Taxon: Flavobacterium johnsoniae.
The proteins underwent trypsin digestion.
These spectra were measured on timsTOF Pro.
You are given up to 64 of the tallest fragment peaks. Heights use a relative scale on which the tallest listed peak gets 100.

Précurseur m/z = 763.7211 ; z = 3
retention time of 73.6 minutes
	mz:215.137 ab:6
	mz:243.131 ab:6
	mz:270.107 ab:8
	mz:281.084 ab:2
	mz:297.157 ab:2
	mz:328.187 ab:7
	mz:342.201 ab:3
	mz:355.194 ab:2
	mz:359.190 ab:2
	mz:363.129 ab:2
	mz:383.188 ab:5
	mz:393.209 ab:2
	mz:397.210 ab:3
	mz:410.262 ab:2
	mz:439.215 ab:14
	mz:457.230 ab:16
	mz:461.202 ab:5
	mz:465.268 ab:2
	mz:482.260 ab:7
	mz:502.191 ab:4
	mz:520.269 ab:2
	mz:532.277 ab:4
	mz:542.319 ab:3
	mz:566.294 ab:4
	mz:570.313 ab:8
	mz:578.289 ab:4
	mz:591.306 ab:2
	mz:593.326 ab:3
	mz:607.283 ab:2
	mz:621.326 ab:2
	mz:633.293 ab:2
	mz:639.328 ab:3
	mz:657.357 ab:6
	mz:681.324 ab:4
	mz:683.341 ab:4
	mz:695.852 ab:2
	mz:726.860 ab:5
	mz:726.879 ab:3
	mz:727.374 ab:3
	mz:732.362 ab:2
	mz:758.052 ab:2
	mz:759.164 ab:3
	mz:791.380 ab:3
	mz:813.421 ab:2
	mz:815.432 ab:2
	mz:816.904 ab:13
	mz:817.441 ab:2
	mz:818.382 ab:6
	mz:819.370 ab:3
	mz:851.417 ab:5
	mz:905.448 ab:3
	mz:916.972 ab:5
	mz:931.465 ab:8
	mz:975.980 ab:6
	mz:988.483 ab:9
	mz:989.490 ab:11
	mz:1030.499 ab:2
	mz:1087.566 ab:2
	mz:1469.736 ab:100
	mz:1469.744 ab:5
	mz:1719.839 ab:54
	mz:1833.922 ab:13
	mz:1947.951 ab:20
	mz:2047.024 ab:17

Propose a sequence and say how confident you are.
1. EIVDISYPGDIVGLHDTGNFK [99%]

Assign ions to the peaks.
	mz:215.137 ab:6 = a2
	mz:243.131 ab:6 = b2
	mz:270.107 ab:8 = internal-PGD
	mz:281.084 ab:2 = none
	mz:297.157 ab:2 = none
	mz:328.187 ab:7 = internal-IVD
	mz:342.201 ab:3 = b3
	mz:355.194 ab:2 = none
	mz:359.190 ab:2 = none
	mz:363.129 ab:2 = none
	mz:383.188 ab:5 = none
	mz:393.209 ab:2 = none
	mz:397.210 ab:3 = none
	mz:410.262 ab:2 = none
	mz:439.215 ab:14 = b4-H2O
	mz:457.230 ab:16 = b4
	mz:461.202 ab:5 = none
	mz:465.268 ab:2 = none
	mz:482.260 ab:7 = internal-PGDIV
	mz:502.191 ab:4 = none
	mz:520.269 ab:2 = none
	mz:532.277 ab:4 = none
	mz:542.319 ab:3 = a5
	mz:566.294 ab:4 = y5
	mz:570.313 ab:8 = b5
	mz:578.289 ab:4 = none
	mz:591.306 ab:2 = none
	mz:593.326 ab:3 = none
	mz:607.283 ab:2 = none
	mz:621.326 ab:2 = none
	mz:633.293 ab:2 = none
	mz:639.328 ab:3 = b6-H2O
	mz:657.357 ab:6 = b6
	mz:681.324 ab:4 = y6
	mz:683.341 ab:4 = none
	mz:695.852 ab:2 = none
	mz:726.860 ab:5 = y14-NH3++
	mz:726.879 ab:3 = none
	mz:727.374 ab:3 = none
	mz:732.362 ab:2 = none
	mz:758.052 ab:2 = precursor-NH3+++
	mz:759.164 ab:3 = none
	mz:791.380 ab:3 = none
	mz:813.421 ab:2 = none
	mz:815.432 ab:2 = none
	mz:816.904 ab:13 = y15++
	mz:817.441 ab:2 = none
	mz:818.382 ab:6 = y7
	mz:819.370 ab:3 = none
	mz:851.417 ab:5 = y16-H2O++
	mz:905.448 ab:3 = none
	mz:916.972 ab:5 = y17++
	mz:931.465 ab:8 = y8
	mz:975.980 ab:6 = none
	mz:988.483 ab:9 = y9
	mz:989.490 ab:11 = b19-H2O++
	mz:1030.499 ab:2 = none
	mz:1087.566 ab:2 = y10
	mz:1469.736 ab:100 = y14
	mz:1469.744 ab:5 = none
	mz:1719.839 ab:54 = y16
	mz:1833.922 ab:13 = none
	mz:1947.951 ab:20 = y18
	mz:2047.024 ab:17 = y19

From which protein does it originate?
Peptide chain release factor 3 (prfC, A0A1M6S857), residues 352 to 372.

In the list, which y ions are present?
y5, y6, y7, y8, y9, y10, y14, y15, y16, y17, y18 and y19.

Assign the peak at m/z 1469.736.
The ion y14 accounts for m/z 1469.736: the last 14 residues (PGDIVGLHDTGNFK), charge 1+.

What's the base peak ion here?
Ion y14 is the peak at m/z 1469.736: the last 14 residues (PGDIVGLHDTGNFK), charge 1+.